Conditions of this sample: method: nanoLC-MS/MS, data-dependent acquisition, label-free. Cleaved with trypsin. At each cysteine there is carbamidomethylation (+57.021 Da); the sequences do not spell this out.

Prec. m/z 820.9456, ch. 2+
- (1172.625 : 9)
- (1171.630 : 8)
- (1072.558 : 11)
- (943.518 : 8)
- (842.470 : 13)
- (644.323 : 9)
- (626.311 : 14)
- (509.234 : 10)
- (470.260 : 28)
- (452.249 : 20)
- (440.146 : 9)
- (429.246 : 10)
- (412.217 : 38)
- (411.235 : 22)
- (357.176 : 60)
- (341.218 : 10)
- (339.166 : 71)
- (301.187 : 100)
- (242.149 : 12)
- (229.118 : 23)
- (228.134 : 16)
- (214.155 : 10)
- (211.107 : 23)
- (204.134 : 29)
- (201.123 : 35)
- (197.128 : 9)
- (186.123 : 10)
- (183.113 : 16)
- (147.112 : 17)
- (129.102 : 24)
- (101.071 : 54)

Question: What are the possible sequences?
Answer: EVQLVETGGSLVQPGK
P(correct): 0.99

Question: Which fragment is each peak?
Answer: y1 at 147.11; y2 at 204.13; y3 at 301.19; y4 at 429.25; y9 at 842.47; y10 at 943.52; y11 at 1072.56; y12 at 1171.63; b2 at 229.12; b3 at 357.18; b4 at 470.26; y1-18 at 129.10; y2-18 at 186.12; y4-18 at 411.24; y4-17 at 412.22; b2-18 at 211.11; b3-18 at 339.17; b4-18 at 452.25; a2 at 201.12; internal QL-28 at 214.16; internal VQ at 228.13; internal QL at 242.15; internal VQL at 341.22; immonium Q at 101.07; y12 iso1 at 1172.63